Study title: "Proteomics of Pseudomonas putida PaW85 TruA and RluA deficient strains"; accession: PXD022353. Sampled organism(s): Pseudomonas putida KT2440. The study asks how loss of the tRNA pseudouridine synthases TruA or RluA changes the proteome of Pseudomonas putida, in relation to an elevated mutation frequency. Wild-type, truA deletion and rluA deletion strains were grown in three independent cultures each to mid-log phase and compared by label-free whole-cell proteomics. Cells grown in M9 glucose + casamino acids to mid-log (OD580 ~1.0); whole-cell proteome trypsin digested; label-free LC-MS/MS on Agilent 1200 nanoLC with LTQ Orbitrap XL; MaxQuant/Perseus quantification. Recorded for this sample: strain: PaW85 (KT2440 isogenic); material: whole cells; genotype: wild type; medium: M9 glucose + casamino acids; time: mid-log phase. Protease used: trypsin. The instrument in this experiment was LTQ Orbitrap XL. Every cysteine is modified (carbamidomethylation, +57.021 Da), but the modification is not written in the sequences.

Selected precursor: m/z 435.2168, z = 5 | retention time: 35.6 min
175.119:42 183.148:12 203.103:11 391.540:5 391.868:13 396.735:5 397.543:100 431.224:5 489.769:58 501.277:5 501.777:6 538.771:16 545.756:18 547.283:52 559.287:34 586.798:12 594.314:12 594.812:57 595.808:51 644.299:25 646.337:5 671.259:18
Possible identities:
- TESHDTPITPDGEARPHRR | 90%
Molecular formula: C89H142N32O32; Monoisotopic mass: 2171.0468 Da; Precursor error: +0.4 ppm; Intensity explained: 68%; Cleavages seen: 7 of 18; Protein match: tRNA (guanine-N(7)-)-methyltransferase (trmB, Q88CS7); Taxon: Pseudomonas putida
Assignments:
175.12	y1
203.10	a2
396.74	y6++
397.54	y10+++
431.22	y11+++
489.77	y8++
501.28	y13+++
538.77	y9-NH3++
547.28	y9++
586.80	y10-H2O++
595.81	y10++
646.34	y11++
671.26	b6